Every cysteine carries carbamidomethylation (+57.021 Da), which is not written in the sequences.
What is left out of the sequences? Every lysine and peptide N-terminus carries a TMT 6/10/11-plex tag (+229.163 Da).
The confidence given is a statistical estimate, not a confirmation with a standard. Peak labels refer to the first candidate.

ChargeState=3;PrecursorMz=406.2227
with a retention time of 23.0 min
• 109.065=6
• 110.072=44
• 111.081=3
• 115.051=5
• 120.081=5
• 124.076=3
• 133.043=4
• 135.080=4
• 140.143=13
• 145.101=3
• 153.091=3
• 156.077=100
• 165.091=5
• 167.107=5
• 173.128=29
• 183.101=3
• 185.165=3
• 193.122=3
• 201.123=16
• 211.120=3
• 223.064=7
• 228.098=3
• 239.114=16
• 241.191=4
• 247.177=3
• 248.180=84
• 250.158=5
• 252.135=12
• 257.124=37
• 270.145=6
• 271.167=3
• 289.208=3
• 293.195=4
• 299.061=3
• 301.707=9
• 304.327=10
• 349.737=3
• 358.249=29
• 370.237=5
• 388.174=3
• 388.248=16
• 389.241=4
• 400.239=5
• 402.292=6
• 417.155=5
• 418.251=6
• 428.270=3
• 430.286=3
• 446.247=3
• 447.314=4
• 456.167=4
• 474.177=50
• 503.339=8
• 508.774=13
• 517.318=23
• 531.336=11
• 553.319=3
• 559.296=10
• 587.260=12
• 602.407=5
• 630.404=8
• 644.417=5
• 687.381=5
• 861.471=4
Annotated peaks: 156.077 (y1), 474.177 (y4), 110.072 (imm(H)), 257.124 (y2), 173.128 (internal-SL-CO), 517.318 (b3), 239.114 (y2-H2O), 201.123 (internal-SL), 587.260 (y5), 630.404 (b4), 402.292 (a2), 602.407 (a4), 417.155 (y3), 456.167 (y4-H2O), 133.043 (imm(C(cam))), 430.286 (b2)
Best hit: VTSLLGCTH (confidence 0.99)
Elemental formula: C49[13C]4H90N13[15N]O16S
Calculated monoisotopic mass: 1215.6484 Da
Error: -1.8 ppm
Intensity explained: 50%
Bonds covered: 7 of 8
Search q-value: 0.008
Source protein: Hemopexin (HPX, P02790)
Protein positions: 454-462
Precursor neutral mass: 1215.646 Da
Cleavage: one end was not made by the enzyme

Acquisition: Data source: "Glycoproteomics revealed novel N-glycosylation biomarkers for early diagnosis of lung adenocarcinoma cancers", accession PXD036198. Organism(s): Homo sapiens. The study asked whether plasma protein N-glycosylation sites can serve as biomarkers for early diagnosis of lung adenocarcinoma. Plasma from stage I lung adenocarcinoma patients and healthy controls was TMT-labelled, enriched for N-glycopeptides and analysed by LC-MS/MS. Only a few fraction runs of one multiplexed set are deposited here. The peptides result from digestion with trypsin. Which instrument and fragmentation? Q Exactive HF and HCD.